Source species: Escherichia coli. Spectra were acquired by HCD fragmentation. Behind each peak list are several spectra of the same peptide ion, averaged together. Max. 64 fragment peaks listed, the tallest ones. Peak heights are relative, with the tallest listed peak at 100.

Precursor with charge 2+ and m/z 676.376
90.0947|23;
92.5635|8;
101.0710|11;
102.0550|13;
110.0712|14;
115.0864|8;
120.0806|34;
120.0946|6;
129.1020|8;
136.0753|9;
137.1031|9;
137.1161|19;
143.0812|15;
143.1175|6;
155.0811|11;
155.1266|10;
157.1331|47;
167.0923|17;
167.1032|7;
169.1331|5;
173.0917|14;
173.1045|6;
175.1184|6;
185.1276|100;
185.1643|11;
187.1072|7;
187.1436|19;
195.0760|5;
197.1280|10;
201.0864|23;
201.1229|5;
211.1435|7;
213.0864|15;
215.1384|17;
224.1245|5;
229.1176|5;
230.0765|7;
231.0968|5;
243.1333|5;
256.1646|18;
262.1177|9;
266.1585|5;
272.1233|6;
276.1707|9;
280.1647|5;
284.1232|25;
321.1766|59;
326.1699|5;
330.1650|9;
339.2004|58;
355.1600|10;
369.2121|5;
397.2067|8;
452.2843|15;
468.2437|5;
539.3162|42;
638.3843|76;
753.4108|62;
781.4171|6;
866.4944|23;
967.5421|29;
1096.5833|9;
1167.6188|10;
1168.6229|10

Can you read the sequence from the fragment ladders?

Neutral precursor mass: 1350.737 Da, from m/z 676.376 at charge 2+.

We read the y series from the C-terminus, starting from water plus a proton (19.018):
y? 339.2004: +320.1826 = an open gap
y? 452.2843: +113.0839 = L/I
y? 539.3162: +87.0319 = S
y? 638.3843: +99.0681 = V
y? 753.4108: +115.0265 = D
y? 866.4944: +113.0836 = L/I
y? 967.5421: +101.0477 = T
y? 1096.5833: +129.0412 = E
Taking the last y ion from MH+ leaves 255.16 = a mass that would fit R + V

b ladder, read from the N-terminal end, beginning with a proton (1.007):
b2 185.1276: +184.1203 = a mass that would fit A + L/I
b3 256.1646: +71.0370 = A
b? 1167.6188: +911.4542 = an open gap
From the end of the b ladder to the whole peptide (MH+, less water): 166.12 = R(+10.01)

The complement of y 339.2004 lies 154.07 from b 1167.6188: a mass that would fit G + P

Combined: (184.1203 Da)AETLDVSL(154.07 Da)R(+10). These steps give only the mass of each gap. Leu and Ile weigh the same, so both are written L.

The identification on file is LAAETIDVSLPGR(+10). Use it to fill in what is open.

The gap of 184.1203 is LA, calculated 184.121.
The gap of 154.07 is PG, calculated 154.074.
Whole peptide: calculated 1350.738 Da, measured 1350.737.

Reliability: near certain
Annotation: immonium E = 102.0550, internal AA-CO = 115.0864, internal AA = 143.0812, internal PG = 155.0811, a2 = 157.1331, internal AE-CO = 173.0917, b2 = 185.1276, internal VS = 187.1072, internal TI-CO = 187.1436, internal TI-H2O = 197.1280, internal AE = 201.0864, internal SL = 201.1229, internal LP = 211.1435, internal ET-H2O = 213.0864, internal TI = 215.1384, internal ID = 229.1176, internal ET = 231.0968, b3 = 256.1646, internal AAE = 272.1233, internal TID = 330.1650, y3 = 339.2004, y4 = 452.2843, b5-H2O = 468.2437, y5 = 539.3162, y6 = 638.3843, y7 = 753.4108, y8 = 866.4944, y9 = 967.5421, y10 = 1096.5833, b12 = 1167.6188, b12 iso1 = 1168.6229